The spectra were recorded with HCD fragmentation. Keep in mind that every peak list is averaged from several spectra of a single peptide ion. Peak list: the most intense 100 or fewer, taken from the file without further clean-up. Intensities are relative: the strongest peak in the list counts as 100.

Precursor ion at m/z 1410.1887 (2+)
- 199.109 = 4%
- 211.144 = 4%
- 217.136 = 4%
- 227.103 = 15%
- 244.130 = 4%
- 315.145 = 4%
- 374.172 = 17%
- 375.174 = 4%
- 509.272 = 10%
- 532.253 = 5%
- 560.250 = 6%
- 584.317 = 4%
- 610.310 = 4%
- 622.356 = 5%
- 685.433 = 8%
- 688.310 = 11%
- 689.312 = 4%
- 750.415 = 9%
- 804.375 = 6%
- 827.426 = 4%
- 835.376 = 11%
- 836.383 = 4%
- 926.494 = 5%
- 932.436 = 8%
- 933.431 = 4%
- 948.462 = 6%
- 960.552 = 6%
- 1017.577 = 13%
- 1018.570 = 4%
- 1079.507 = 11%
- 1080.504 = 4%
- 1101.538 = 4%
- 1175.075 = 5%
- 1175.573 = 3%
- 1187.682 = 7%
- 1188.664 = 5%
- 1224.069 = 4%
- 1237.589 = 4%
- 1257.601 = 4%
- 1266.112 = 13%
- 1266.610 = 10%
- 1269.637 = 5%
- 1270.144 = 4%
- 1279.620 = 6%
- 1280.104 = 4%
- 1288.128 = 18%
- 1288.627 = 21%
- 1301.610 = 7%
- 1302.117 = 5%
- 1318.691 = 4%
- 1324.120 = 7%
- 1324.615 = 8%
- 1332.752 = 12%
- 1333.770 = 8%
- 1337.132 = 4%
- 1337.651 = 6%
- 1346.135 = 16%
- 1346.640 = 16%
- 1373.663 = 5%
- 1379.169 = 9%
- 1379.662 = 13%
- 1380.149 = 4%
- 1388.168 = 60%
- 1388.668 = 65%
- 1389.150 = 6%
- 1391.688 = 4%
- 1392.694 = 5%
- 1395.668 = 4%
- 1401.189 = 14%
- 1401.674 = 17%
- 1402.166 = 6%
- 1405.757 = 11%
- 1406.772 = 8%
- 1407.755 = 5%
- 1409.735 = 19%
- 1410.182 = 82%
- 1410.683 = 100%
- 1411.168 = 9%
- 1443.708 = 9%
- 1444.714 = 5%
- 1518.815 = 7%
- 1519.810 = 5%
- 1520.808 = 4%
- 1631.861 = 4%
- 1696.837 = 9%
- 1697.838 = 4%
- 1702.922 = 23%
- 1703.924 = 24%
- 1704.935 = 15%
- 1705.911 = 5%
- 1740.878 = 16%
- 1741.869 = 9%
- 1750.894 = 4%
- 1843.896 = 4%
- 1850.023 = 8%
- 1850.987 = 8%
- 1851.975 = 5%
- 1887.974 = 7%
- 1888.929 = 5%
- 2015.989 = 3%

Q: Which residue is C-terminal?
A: The residue is lysine (K).

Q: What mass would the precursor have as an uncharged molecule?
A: 2818.363 Da, i.e. (m/z − 1.00728) × 2.

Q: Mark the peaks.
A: 509.272 y4, 622.356 y5 +I, 750.415 y7 +GA, 960.552 y9 +PI, 1017.577 y10 +G, 1187.682 y12 +GL, 1405.757 y14 +SM, 1702.922 y17 +PTV, 1288.128 y23++, 1279.620 y23-NH3++, 217.136 a2, 1401.189 precursor-H2O++, 1410.182 precursor++, 375.174 int VSMG, 1018.570 y10 isotope, 1280.104 y23-NH3++ isotope, 1288.627 y23++ isotope, 1401.674 precursor-H2O++ isotope, 1402.166 precursor-H2O++ 2nd isotope, 1406.772 y14 isotope, 1407.755 y14 2nd isotope, 1410.683 precursor++ isotope, 1411.168 precursor++ 2nd isotope, 1703.924 y17 isotope, 1704.935 y17 2nd isotope, 1705.911 y17 3rd isotope

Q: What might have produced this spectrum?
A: LMPEFWQFPTVSMGLGPIGAIYQAK with a potassium ion in place of a proton (+37.956 Da) (unlocalised)
Confidence in the match: near certain
Competing matches: none close

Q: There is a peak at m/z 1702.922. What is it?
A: The peak at m/z 1702.922 belongs to y17, i.e. the last 17 residues (PTVSMGLGPIGAIYQAK), charge 1+.

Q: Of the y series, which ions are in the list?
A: y4, y5, y7, y9, y10, y12, y14, y17 and y23.

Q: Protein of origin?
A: Pyruvate dehydrogenase E1 component (aceE, P0AFG8), residues 183 to 207.